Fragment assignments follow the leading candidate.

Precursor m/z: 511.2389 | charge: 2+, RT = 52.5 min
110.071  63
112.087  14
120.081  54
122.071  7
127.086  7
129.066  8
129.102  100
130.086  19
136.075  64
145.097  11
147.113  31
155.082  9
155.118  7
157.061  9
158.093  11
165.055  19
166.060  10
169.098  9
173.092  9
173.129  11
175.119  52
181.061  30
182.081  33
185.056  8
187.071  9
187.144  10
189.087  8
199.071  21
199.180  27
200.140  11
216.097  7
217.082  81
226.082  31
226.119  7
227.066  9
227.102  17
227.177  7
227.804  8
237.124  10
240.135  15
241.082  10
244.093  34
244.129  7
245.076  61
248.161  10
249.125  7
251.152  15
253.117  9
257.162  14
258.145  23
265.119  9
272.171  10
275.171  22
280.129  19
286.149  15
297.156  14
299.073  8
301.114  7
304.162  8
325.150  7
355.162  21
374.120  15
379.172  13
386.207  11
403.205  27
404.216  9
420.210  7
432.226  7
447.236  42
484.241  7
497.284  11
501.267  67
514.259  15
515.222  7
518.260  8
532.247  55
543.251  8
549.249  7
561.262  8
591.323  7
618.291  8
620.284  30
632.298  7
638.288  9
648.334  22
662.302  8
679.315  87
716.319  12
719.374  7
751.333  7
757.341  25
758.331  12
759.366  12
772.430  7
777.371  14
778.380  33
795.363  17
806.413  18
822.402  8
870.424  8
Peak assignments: immonium R-17 112.087; immonium F 120.081; y1-17 158.093; y1 175.119; a2 216.097; b2-18 226.082; b2-17 227.066; b2 244.093; b3-18 325.150; y3 403.205; y4-17 515.222; y4 532.247; y5 679.315; y6 778.380
Shortlist:
#1 ENVFENNR (0.99)
Modified residues: none
Molecular formula: C42H64N14O16
Precursor error: +0.8 ppm
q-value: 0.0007
Neutral mass: 1020.463 Da
Stretches of unproven order: E1-N2
Probable co-eluting peptide: DEEFPEQK/2 at m/z 511.22, with y1 147.113; b2 245.076; y2 275.171; b3 374.120; y3 404.216; y4 501.267; y5 648.334; y6 777.371

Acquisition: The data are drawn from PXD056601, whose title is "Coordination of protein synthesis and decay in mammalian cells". Source species: Mus musculus. Proteins were proteolysed with trypsin. The mass spectrometer used was Orbitrap Exploris 480, with HCD as the fragmentation method.